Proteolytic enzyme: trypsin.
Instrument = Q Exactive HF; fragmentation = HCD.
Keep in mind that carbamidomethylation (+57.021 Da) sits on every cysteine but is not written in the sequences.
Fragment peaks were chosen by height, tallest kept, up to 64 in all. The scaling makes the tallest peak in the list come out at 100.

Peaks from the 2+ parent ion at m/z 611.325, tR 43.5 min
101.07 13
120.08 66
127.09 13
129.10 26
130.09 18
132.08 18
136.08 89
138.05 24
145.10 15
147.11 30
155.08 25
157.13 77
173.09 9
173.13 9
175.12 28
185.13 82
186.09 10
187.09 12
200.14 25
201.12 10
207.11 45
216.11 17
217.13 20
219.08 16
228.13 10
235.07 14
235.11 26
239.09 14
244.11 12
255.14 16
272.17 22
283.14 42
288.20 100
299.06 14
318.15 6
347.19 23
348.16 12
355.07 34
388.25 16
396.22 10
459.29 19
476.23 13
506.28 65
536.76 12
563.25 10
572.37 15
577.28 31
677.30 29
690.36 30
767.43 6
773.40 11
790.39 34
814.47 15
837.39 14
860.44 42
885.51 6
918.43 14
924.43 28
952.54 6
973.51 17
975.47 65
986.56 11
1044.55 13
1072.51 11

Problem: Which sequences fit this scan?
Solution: IALSM[Oxidation]ITEAEK
Confidence: almost certain

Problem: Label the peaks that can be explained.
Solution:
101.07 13 ?
120.08 66 ?
127.09 13 ?
129.10 26 y1-H2O
130.09 18 y1-NH3
132.08 18 ?
136.08 89 ?
138.05 24 ?
145.10 15 ?
147.11 30 y1
155.08 25 ?
157.13 77 a2
173.09 9 ?
173.13 9 ?
175.12 28 ?
185.13 82 b2
186.09 10 ?
187.09 12 ?
200.14 25 ?
201.12 10 ?
207.11 45 ?
216.11 17 ?
217.13 20 ?
219.08 16 ?
228.13 10 ?
235.07 14 ?
235.11 26 ?
239.09 14 ?
244.11 12 ?
255.14 16 ?
272.17 22 ?
283.14 42 ?
288.20 100 ?
299.06 14 ?
318.15 6 ?
347.19 23 y3
348.16 12 int LSM[Oxidation]
355.07 34 ?
388.25 16 ?
396.22 10 ?
459.29 19 ?
476.23 13 y4
506.28 65 ?
536.76 12 ?
563.25 10 ?
572.37 15 ?
577.28 31 y5
677.30 29 ?
690.36 30 y6
767.43 6 ?
773.40 11 ?
790.39 34 ?
814.47 15 ?
837.39 14 y7
860.44 42 y8-CH4SO
885.51 6 ?
918.43 14 ?
924.43 28 y8
952.54 6 ?
973.51 17 y9-CH4SO
975.47 65 ?
986.56 11 ?
1044.55 13 y10-CH4SO
1072.51 11 ?
Probable second peptide in the scan: FPGQLNCDLR, charge 2, m/z 610.30; its peaks: y1 175.12, y2 288.20, y5 677.30, y6 790.39, y8 975.47, y9 1072.51